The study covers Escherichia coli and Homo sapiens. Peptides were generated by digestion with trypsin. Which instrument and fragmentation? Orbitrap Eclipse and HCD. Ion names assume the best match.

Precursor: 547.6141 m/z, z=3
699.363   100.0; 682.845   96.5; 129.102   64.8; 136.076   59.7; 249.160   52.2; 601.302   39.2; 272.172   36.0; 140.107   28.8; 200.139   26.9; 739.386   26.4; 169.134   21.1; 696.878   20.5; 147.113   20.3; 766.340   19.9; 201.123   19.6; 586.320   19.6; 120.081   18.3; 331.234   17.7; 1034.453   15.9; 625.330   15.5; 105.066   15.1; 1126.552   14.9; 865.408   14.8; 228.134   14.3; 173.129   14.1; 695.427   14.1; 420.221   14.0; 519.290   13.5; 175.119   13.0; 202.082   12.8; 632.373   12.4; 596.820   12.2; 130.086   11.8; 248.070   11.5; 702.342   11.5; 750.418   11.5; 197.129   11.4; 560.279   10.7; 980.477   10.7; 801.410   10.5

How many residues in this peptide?
Residues: 12.

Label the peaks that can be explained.
ion	m/z
y(1) +K	147.113
y(2) +K(+56.03)	331.234
y(9)++	625.330
y(10)++ +D	682.845
y(11)++ +I	739.386
b(8)	1034.453
y(1)-H2O	129.102
y(1)-NH3	130.086
a(2)	249.160
immonium Y	136.076

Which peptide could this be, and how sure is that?
  YIDENQDRYIK(+56.03)K (90%)

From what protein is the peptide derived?
Cytosolic non-specific dipeptidase (CNDP2, Q96KP4, Homo sapiens), residues 10 to 21.

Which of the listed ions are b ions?
b8.

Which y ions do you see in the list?
y1, y2, y9, y10 and y11.

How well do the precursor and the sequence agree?
The computed m/z is 547.6141; the error is therefore -0.1 ppm.